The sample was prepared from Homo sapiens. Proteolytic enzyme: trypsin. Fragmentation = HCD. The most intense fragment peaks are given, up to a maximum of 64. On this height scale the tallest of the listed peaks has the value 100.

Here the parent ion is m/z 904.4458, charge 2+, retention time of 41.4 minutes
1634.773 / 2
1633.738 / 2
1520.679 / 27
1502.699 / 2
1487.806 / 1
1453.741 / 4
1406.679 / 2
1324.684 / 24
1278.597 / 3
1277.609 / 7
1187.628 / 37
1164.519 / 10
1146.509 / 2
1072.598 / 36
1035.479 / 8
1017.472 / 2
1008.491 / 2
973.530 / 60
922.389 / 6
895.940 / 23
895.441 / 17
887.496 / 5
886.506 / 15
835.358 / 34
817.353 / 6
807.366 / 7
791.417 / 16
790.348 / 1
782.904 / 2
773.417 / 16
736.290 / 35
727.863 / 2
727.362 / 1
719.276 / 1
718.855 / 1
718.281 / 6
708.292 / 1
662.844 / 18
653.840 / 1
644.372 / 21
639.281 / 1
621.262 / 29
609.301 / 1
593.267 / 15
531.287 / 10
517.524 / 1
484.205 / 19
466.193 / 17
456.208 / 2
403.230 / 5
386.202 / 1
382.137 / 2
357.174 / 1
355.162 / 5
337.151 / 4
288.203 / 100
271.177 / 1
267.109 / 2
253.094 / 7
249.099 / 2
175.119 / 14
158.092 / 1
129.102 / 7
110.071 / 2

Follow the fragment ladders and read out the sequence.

Charge 2+ and m/z 904.4458 put the neutral mass of the precursor at 1806.877 Da.

y series, C-terminal end first, starting from the mass of water plus a proton (19.018):
y1 175.119: +156.101 = R
y2 288.203: +113.084 = L/I
y3 403.230: +115.027 = D
y4 531.287: +128.057 = Q
y5 644.372: +113.085 = L/I
y6 773.417: +129.045 = E
y7 886.506: +113.089 = L/I
y8 973.530: +87.024 = S
y9 1072.598: +99.068 = V
y10 1187.628: +115.030 = D
y11 1324.684: +137.056 = H
y12 1453.741: +129.057 = E
From the final y ion to the full peptide (MH+): 354.14 = a gap, left open

b ions: N-terminus first, starting mass one proton (1.007):
b ion 355.162: +354.155 = a gap, left open
b ion 484.205: +129.043 = E
b ion 621.262: +137.057 = H
b ion 736.290: +115.028 = D
b ion 835.358: +99.068 = V
b ion 922.389: +87.031 = S
b ion 1035.479: +113.090 = L/I
b ion 1164.519: +129.040 = E
b ion 1277.609: +113.090 = L/I
b ion 1520.679: +243.070 = a gap that could be D + Q, or E + N
Spacing between the final b ion and MH+ minus water: 269.19 = a gap that could be L/I + R

Partial sequence: [354.155 Da]EHDVSLELQDLR. Leu and Ile weigh the same, so both are written L.

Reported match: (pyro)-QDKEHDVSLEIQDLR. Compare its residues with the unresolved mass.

(pyro)-QDK accounts for the 354.155 gap (calc. 354.154).
The whole peptide comes to 1806.875 Da, against 1806.877 measured.

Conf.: 0.99
Ions assigned:
| m/z | ion |
|---|---|
| 110.07 | imm. H |
| 158.09 | y1-NH3 |
| 175.12 | y1 |
| 249.10 | int EH-H2O |
| 253.09 | int HD |
| 267.11 | int EH |
| 271.18 | y2-NH3 |
| 288.20 | y2 |
| 337.15 | b3-H2O |
| 355.16 | b3 |
| 357.17 | int IQD |
| 382.14 | int EHD |
| 386.20 | y3-NH3 |
| 403.23 | y3 |
| 456.21 | a4 |
| 466.19 | b4-H2O |
| 484.21 | b4 |
| 531.29 | y4 |
| 593.27 | a5 |
| 621.26 | b5 |
| 644.37 | y5 |
| 653.84 | y11-H2O^2+ |
| 662.84 | y11^2+ |
| 708.29 | a6 |
| 718.28 | b6-H2O |
| 718.86 | y12-NH3^2+ |
| 727.36 | y12^2+ |
| 727.86 | y12^2+ isotope |
| 736.29 | b6 |
| 773.42 | y6 |
| 782.90 | y13-NH3^2+ |
| 791.42 | y13^2+ |
| 807.37 | a7 |
| 817.35 | b7-H2O |
| 835.36 | b7 |
| 886.51 | y7 |
| 895.44 | precursor-H2O^2+ |
| 895.94 | precursor-NH3^2+ |
| 922.39 | b8 |
| 973.53 | y8 |
| 1017.47 | b9-H2O |
| 1035.48 | b9 |
| 1072.60 | y9 |
| 1146.51 | b10-H2O |
| 1164.52 | b10 |
| 1187.63 | y10 |
| 1277.61 | b11 |
| 1324.68 | y11 |
| 1453.74 | y12 |
| 1520.68 | b13 |